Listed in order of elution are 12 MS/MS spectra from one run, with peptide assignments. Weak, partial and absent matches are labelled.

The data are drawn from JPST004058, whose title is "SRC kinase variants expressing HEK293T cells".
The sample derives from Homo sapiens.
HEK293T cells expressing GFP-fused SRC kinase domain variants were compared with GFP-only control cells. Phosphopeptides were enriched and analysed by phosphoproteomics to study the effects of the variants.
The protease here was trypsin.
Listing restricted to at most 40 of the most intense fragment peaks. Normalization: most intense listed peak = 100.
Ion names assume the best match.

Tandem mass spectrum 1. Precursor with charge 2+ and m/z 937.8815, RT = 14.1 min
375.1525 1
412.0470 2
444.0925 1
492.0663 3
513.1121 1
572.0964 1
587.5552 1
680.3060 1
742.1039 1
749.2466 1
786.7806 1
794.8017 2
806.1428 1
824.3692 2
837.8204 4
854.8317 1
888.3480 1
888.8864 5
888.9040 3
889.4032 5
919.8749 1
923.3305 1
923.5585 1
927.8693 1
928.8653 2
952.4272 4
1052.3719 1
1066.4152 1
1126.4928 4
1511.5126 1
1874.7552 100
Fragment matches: 824.3692 -> y9, 952.4272 -> y10, 1126.4928 -> y12, 837.8204 -> y16^2+, 749.2466 -> b6, 923.3305 -> b8, 888.8864 -> prec-98^2+, 928.8653 -> prec-18^2+
Peptide candidates:
* LSSSMY(+79.97)SSQGSSGSSQSK | tentative
* LSSS(+79.97)MYSSQGSSGSSQSK | speculative
The peaks do not settle the modification site.
Measured neutral mass: 1873.748 Da

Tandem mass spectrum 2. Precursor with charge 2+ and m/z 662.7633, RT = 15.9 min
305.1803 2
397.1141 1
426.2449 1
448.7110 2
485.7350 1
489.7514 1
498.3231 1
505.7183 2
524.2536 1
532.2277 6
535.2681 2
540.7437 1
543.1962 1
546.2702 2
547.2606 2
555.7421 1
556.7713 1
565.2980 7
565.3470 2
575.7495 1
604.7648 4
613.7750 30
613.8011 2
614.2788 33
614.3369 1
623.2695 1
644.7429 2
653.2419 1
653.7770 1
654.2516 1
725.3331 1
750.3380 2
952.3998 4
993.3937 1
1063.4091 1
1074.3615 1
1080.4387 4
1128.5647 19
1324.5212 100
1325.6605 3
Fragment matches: 305.1803 -> y3, 426.2449 -> b4-98, 993.3937 -> b9-98, 1074.3615 -> b9-17, 1080.4387 -> b10-98, 613.7750 -> prec-98^2+, 654.2516 -> prec-17^2+, 1324.5212 -> prec, 614.2788 -> prec-98^2+ isotope
Peptide candidates:
* S(+79.97)RLSS(+79.97)AEEASK | tentative
* SRLS(+79.97)S(+79.97)AEEASK | speculative
The peaks do not settle the modification site.
Protein: Protein FRA10AC1 (FRA10AC1, Q70Z53)
Measured neutral mass: 1323.512 Da

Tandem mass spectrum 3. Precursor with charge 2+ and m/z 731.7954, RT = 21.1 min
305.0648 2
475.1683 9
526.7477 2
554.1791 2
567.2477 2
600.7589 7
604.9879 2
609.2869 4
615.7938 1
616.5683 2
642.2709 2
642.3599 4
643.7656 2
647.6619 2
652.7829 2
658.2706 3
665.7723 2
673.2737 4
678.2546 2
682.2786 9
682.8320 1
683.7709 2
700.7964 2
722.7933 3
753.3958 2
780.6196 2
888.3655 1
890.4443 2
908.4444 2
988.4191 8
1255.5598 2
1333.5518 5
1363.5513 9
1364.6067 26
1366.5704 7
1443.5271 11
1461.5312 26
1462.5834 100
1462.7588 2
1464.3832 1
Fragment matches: 475.1683 -> y4, 305.0648 -> b2, 988.4191 -> b8, 600.7589 -> b10^2+, 658.2706 -> b11^2+, 890.4443 -> b8-98, 609.2869 -> b11-98^2+, 722.7933 -> prec-18^2+, 1462.5834 -> prec
Peptide candidates:
* HS(+79.97)EGLREVPDDE | good
PTMs: phosphorylation on S2
Formula: C56H88N17O27P
Protein: MTOR-associated protein MEAK7 (MEAK7, Q6P9B6)
Measured neutral mass: 1461.576 Da

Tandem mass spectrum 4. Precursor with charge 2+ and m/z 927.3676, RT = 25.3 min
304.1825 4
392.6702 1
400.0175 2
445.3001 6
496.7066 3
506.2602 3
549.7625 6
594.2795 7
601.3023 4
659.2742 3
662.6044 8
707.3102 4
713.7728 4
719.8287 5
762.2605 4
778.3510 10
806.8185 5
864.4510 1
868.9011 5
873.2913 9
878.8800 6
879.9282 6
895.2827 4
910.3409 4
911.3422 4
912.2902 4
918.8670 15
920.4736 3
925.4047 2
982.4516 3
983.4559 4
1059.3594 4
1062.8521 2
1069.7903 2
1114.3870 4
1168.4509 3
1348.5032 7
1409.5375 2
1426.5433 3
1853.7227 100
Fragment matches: 707.3102 -> y6, 778.3510 -> y7, 925.4047 -> y8, 982.4516 -> y9, 1426.5433 -> y12, 713.7728 -> y12^2+, 1348.5032 -> b13, 1409.5375 -> y12-17, 912.2902 -> b9-17, 1059.3594 -> b10-17, 918.8670 -> prec-17^2+, 1853.7227 -> prec
Peptide candidates:
* GNAGQSNY(+79.97)GFANSAMER | fair
* GNAGQS(+79.97)NYGFANSAMER | speculative
The peaks do not settle the modification site.
Protein: Fatty acid synthase (FASN, P49327)
Measured neutral mass: 1852.721 Da

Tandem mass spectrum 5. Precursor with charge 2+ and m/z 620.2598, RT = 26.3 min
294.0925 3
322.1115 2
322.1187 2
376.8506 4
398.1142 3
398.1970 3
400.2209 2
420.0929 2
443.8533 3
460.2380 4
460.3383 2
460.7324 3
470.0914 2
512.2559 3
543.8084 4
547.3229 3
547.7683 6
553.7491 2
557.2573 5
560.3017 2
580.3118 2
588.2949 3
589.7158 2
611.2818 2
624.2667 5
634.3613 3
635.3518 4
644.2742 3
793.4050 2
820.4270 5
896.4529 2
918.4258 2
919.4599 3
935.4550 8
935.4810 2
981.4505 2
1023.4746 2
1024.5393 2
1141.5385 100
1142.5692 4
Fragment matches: 547.3229 -> y5, 634.3613 -> y6, 820.4270 -> y7, 935.4550 -> y8, 420.0929 -> b3, 918.4258 -> y8-17, 322.1115 -> b3-98
Peptide candidates:
* S(+79.97)HDWSSLATR | good
PTMs: phosphorylation on S1
Formula: C49H75N16O20P
Protein: Cullin-7 (CUL7, Q14999)
Measured neutral mass: 1238.505 Da

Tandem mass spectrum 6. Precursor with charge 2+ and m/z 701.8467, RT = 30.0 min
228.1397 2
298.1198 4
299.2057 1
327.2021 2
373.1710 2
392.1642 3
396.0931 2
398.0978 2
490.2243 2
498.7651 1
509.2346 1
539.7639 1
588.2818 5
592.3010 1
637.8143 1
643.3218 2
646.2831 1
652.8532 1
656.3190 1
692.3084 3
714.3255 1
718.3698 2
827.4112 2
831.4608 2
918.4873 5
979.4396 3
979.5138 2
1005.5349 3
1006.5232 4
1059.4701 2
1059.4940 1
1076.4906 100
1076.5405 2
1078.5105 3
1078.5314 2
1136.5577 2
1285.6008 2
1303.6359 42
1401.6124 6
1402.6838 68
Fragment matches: 979.4396 -> y7, 490.2243 -> y7^2+, 1076.4906 -> y8, 588.2818 -> y9^2+, 637.8143 -> y10^2+, 327.2021 -> b4, 1059.4701 -> y8-17, 299.2057 -> a4, 652.8532 -> prec-98^2+, 1402.6838 -> prec
Peptide candidates:
* GAVVPPVHDIY(+79.97)R | good
PTMs: phosphorylation on Y11
Formula: C61H96N17O19P
Protein: Cleavage stimulation factor subunit 3 (CSTF3, Q12996)
Measured neutral mass: 1401.679 Da

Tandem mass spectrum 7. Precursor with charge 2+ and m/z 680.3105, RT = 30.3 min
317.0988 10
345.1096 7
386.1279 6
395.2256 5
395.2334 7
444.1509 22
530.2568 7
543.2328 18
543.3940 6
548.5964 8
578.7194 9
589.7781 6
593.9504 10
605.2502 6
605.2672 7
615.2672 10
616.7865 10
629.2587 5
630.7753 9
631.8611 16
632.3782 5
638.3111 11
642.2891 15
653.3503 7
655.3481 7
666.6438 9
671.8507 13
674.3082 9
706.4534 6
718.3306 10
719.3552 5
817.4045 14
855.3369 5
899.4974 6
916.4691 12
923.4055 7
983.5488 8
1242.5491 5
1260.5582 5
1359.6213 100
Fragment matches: 605.2502 -> y5, 718.3306 -> y6, 817.4045 -> y7, 916.4691 -> y8, 1260.5582 -> y10, 630.7753 -> y10^2+, 444.1509 -> b3, 642.2891 -> b5, 1242.5491 -> y10-18, 1359.6213 -> prec
Peptide candidates:
* VTY(+79.97)VVLDEADR | firm
PTMs: phosphorylation on Y3
Formula: C56H91N14O23P
Protein: Probable ATP-dependent RNA helicase DDX46 (DDX46, Q7L014)
Measured neutral mass: 1358.606 Da

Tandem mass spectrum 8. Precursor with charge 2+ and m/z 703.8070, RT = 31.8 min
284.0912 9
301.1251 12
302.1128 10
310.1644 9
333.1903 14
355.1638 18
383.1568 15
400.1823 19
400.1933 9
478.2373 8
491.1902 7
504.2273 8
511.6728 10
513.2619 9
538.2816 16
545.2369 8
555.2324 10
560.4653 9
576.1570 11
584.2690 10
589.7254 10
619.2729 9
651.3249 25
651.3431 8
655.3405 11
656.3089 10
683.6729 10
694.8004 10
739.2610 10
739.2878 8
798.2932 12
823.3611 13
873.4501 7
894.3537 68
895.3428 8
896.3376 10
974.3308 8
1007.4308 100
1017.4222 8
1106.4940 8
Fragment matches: 333.1903 -> y3, 651.3249 -> y6, 894.3537 -> y7, 1007.4308 -> y8, 504.2273 -> y8^2+, 1106.4940 -> y9, 400.1823 -> b4, 513.2619 -> b5, 545.2369 -> y9-17^2+, 284.0912 -> b3-17, 383.1568 -> b4-17, 739.2610 -> b6-17, 694.8004 -> prec-18^2+
Peptide candidates:
* GNEVLY(+79.97)NGFTGR | good
PTMs: phosphorylation on Y6
Formula: C58H88N17O22P
Protein: DNA-directed RNA polymerase II subunit RPB2 (POLR2B, P30876)
Measured neutral mass: 1405.599 Da

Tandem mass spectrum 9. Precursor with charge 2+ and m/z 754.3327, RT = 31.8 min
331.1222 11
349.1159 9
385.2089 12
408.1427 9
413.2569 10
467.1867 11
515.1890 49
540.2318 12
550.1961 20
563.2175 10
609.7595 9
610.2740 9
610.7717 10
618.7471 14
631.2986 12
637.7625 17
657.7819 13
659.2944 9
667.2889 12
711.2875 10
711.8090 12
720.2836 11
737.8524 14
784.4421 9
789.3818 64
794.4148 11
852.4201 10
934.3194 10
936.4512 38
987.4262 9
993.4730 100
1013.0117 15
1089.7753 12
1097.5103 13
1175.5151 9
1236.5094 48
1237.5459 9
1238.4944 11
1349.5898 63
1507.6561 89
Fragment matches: 789.3818 -> y7, 936.4512 -> y8, 993.4730 -> y9, 1236.5094 -> y10, 618.7471 -> y10^2+, 1349.5898 -> y11, 515.1890 -> b4, 1507.6561 -> prec, 331.1222 -> internal-DQS
Peptide candidates:
* SAIY(+79.97)GFGDQSNLR | good
PTMs: phosphorylation on Y4
Formula: C62H95N18O24P
Protein: Saccharopine dehydrogenase-like oxidoreductase (SCCPDH, Q8NBX0)
Measured neutral mass: 1506.651 Da

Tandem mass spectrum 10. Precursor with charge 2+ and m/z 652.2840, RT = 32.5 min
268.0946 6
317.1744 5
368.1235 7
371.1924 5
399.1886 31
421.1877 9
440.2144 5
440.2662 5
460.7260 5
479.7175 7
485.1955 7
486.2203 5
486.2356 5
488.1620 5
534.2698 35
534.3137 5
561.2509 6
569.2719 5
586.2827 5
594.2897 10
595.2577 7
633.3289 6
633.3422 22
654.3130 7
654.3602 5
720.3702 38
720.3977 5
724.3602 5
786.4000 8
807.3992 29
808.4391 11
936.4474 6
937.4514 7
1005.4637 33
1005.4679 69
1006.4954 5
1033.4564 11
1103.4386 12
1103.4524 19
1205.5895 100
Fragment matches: 421.1877 -> y3, 534.2698 -> y4, 633.3422 -> y5, 317.1744 -> y5^2+, 720.3702 -> y6, 807.3992 -> y7, 936.4474 -> y8, 1103.4386 -> y9, 368.1235 -> b3, 1005.4679 -> y9-98, 399.1886 -> b4-98, 486.2203 -> b5-98
Peptide candidates:
* SLS(+79.97)ESSVIMDR | firm
PTMs: phosphorylation on S3
Formula: C49H87N14O23PS
Protein: Zinc finger protein 106 (ZNF106, Q9H2Y7)
Measured neutral mass: 1302.553 Da

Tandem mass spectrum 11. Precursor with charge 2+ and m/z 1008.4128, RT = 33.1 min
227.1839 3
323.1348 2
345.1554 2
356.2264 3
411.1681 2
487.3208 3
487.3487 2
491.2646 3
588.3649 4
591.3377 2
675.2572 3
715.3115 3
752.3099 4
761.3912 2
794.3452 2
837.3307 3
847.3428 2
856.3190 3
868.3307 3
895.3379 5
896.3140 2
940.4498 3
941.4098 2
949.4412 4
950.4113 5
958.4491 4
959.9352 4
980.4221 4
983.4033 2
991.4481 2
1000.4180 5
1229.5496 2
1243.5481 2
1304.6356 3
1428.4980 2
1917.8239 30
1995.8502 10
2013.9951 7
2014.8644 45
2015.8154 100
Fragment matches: 487.3208 -> y4, 588.3649 -> y5, 1229.5496 -> y10, 895.3379 -> y14^2+, 356.2264 -> y3-18, 856.3190 -> b7-98, 2015.8154 -> prec
Peptide candidates:
* IIY(+79.97)DSDS(+79.97)ESEETLQVK | speculative
* IIY(+79.97)DSDSES(+79.97)EETLQVK | speculative
* IIYDS(+79.97)DS(+79.97)ESEETLQVK | speculative
* IIYDS(+79.97)DSES(+79.97)EETLQVK | speculative
The peaks do not settle the modification site.
Measured neutral mass: 2014.811 Da

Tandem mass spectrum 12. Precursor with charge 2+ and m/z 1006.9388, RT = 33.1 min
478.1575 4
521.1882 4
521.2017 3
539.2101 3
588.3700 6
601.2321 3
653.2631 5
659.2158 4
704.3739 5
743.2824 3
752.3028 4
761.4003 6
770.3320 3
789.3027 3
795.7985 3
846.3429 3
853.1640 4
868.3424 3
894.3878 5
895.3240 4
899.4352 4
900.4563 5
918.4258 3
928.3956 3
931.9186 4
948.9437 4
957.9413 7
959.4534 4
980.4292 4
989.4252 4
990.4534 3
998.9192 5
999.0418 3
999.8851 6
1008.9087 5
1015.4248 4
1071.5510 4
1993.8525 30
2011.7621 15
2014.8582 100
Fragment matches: 704.3739 -> y7, 761.4003 -> y8, 928.3956 -> y9, 1015.4248 -> y10, 770.3320 -> b7, 539.2101 -> b5-18, 868.3424 -> b8-17, 980.4292 -> b9-18, 957.9413 -> prec-98^2+
Peptide candidates:
* EPNSENVDISS(+79.97)GGGVTGWK | good
PTMs: phosphorylation on S11
Formula: C81H126N23O35P
Protein: Ras-related protein Rab-10 (RAB10, P61026)
Measured neutral mass: 2011.863 Da